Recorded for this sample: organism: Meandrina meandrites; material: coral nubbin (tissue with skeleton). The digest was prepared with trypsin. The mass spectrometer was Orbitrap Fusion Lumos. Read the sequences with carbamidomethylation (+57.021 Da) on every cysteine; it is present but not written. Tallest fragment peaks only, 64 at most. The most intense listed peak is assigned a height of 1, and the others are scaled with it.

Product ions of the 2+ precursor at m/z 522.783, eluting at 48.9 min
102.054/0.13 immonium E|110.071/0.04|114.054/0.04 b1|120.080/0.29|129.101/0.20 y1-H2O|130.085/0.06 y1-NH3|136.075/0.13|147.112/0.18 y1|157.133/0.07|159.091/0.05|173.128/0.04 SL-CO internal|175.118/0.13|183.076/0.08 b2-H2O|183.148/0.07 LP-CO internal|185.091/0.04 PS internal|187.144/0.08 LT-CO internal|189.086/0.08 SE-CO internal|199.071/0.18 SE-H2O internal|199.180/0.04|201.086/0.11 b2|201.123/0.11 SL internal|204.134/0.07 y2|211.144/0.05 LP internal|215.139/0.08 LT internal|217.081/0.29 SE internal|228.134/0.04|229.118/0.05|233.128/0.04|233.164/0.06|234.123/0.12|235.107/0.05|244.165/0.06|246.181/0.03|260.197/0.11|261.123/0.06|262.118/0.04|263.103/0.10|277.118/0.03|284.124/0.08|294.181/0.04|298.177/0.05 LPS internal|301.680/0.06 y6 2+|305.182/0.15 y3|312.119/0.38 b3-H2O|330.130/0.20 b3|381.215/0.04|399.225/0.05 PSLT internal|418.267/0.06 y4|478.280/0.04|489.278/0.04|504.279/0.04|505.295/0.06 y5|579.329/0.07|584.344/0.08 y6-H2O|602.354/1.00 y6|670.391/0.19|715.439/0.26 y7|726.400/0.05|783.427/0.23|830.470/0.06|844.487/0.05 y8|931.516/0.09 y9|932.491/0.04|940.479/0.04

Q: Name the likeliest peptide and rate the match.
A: (ac)-ASELPSLTGK, 0.99

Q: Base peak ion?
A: m/z 602.354: y6, the last 6 residues (PSLTGK), charge 1+.

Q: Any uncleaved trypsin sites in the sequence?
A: None.

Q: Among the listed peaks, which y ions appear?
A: y1, y2, y3, y4, y5, y6, y7, y8 and y9.

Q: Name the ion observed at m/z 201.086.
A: What appears at m/z 201.086 is b2, namely the first 2 residues (AS), charge 1+.